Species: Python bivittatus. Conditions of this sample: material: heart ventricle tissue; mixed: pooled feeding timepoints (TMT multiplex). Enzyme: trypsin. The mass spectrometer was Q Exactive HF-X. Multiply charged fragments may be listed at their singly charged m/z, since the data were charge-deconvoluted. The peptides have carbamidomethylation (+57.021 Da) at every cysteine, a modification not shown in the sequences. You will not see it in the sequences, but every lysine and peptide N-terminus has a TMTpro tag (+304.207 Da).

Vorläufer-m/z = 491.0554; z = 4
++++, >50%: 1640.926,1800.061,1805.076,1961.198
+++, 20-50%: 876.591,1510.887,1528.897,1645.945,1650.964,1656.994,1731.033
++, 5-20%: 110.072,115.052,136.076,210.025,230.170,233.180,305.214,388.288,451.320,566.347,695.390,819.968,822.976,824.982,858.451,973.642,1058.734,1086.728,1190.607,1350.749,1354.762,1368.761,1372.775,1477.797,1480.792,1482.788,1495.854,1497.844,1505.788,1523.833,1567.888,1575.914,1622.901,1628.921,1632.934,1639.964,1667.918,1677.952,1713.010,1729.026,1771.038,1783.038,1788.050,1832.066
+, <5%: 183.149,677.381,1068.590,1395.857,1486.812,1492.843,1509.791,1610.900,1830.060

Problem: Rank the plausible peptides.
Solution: KRPIYEDK
Match confidence: almost certain
Other candidates: none close

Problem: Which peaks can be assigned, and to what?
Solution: 136.076 imm. Y | 305.214 cleaved tag | 451.320 y1 | 566.347 y2 | 677.381 y3-18 | 695.390 y3 | 858.451 y4 | 876.591 b2-17 | 973.642 b3-17 | 1068.590 y6 | 1086.728 b4-17 | 1395.857 b6 | 1510.887 b7 | 1961.198 parent

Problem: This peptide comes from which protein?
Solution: Eukaryotic translation initiation factor 5B (EIF5B, A0A9F5MWX5), residues 441 to 448.

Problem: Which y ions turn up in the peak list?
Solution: y1, y2, y3, y4 and y6.